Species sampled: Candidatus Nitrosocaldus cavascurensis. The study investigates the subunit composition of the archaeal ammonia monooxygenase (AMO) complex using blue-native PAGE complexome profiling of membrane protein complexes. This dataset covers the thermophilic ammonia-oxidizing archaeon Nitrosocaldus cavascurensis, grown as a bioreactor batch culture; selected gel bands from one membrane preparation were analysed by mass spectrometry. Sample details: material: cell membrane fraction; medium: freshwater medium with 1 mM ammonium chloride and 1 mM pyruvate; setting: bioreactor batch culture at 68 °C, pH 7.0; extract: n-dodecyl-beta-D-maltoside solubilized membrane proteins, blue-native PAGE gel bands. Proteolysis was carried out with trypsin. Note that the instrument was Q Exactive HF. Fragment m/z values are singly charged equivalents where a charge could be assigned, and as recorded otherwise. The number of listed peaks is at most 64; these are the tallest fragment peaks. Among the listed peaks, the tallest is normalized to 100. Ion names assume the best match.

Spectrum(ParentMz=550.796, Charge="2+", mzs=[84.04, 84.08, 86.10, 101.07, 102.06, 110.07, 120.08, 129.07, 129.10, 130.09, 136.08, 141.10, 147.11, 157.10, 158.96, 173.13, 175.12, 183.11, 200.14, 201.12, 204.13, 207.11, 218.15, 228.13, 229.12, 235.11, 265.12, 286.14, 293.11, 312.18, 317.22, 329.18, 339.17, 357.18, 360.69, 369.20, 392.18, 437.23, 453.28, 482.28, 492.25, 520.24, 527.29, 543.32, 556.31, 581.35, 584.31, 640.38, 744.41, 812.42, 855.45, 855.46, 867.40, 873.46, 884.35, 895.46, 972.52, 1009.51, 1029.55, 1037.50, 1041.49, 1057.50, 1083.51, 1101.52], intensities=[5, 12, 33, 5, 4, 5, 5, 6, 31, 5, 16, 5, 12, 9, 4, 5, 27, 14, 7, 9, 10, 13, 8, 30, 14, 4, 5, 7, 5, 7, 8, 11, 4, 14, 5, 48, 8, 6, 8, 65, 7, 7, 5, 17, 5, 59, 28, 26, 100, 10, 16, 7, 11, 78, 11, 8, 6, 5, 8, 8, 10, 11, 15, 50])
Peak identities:
mz,ion
175.12,y1 +R
312.18,y2 +H
369.20,y3 +G
482.28,y4 +I
581.35,y5 +V
744.41,y6 +Y
873.46,y7 +E
437.23,y7^2
972.52,y8 +V
1029.55,y9 +G
129.07,b2 +AG
228.13,b3 +V
357.18,b4 +E
520.24,b5 +Y
855.45,y7-H2O
339.17,b4-H2O
101.07,a2
200.14,a3
329.18,a4
492.25,a5
129.10,internal-GV-CO
157.10,internal-GV
201.12,internal-VE-CO
229.12,internal-VE
265.12,internal-EY-CO
286.14,internal-GVE
293.11,internal-EY
392.18,internal-VEY
84.04,imm. E-H2O
86.10,imm. L/I
102.06,imm. E
110.07,imm. H
136.08,imm. Y
Match: AGVEYVIGHR (0.99)
Calculated mass: 1099.5774 Da | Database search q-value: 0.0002 | Organism: Candidatus Nitrosocaldus | Stretches of unproven order: none